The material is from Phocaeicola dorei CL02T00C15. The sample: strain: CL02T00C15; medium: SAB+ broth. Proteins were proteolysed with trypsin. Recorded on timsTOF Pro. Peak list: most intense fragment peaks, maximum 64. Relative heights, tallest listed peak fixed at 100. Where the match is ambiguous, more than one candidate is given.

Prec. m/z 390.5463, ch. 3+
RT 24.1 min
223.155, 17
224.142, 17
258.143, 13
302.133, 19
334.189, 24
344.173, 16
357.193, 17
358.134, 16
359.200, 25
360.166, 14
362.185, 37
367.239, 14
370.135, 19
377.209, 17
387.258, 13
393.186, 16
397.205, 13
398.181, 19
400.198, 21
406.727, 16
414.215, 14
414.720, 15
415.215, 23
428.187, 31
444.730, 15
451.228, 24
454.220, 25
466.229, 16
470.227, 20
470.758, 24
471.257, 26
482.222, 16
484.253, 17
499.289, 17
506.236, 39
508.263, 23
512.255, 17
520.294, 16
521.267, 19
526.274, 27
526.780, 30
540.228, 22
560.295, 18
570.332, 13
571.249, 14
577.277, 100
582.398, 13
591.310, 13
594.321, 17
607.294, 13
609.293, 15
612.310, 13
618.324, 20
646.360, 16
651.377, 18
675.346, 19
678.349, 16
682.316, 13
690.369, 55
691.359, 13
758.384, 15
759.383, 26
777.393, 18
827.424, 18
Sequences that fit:
1. TQLHIAETEK: 99%
PTMs: none
Explained intensity: 36%
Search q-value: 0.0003
From protein: 2,3-bisphosphoglycerate-independent phosphoglycerate mutase (gpmI, A0A5C6L5T3)
Species: Phocaeicola dorei
Order taken from the database: T1-Q2, T8-E9
Peak assignments: 377.21 [y3] | 506.24 [y4] | 577.28 [y5] | 690.37 [y6] | 827.42 [y7] | 414.22 [y7^2] | 470.76 [y8^2] | 512.26 [b9^2] | 258.14 [y2-H2O] | 526.27 [y9-NH3^2] | 646.36 [b6-H2O] | 302.13 [int. AET] | 415.22 [int. IAET] | 451.23 [int. HIAE] | 414.72 [y7^2+i] | 471.26 [y8^2+i] | 526.78 [y9-NH3^2+i]